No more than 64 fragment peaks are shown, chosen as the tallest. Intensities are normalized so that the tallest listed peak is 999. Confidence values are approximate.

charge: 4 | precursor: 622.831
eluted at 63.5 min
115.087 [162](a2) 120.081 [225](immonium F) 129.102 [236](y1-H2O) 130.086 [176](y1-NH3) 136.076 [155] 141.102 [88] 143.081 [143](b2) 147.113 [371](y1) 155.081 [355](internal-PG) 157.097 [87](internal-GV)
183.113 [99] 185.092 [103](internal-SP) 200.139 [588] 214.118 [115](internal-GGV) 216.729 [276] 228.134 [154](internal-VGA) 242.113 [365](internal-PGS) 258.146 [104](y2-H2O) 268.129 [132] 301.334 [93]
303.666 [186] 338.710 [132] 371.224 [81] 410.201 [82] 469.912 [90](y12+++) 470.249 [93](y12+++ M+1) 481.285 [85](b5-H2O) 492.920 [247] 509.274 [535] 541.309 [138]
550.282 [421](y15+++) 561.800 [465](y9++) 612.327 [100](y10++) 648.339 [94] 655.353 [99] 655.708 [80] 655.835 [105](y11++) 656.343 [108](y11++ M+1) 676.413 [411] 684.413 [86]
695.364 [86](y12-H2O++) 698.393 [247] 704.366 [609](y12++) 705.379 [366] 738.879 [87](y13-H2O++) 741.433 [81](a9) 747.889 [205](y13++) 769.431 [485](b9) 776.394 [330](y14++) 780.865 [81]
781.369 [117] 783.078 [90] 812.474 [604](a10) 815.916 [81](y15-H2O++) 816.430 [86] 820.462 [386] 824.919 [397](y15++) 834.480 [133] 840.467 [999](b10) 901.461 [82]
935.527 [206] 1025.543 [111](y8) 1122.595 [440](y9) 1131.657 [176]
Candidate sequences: {"AASLRGGVGAPGSPSTPPTRFFTEK": "90%"}
Elemental formula: C110H174N32O34
Theoretical neutral mass: 2487.2870 Da
Cleavages seen: 11 of 24
Protein match: Protein phosphatase 1H (Ppm1h, Q3UYC0)
Organism: Mus musculus
Observed mass: 2487.295 Da

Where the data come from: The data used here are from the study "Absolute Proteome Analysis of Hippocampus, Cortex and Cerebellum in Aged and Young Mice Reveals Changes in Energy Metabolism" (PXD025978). Species: Mus musculus. Experimental condition: strain: C57BL/10J; extract: SDS lysate, MED FASP LysC and trypsin digest. The enzyme used for digestion was trypsin. Fragment spectra were generated by HCD and measured on Q Exactive HF.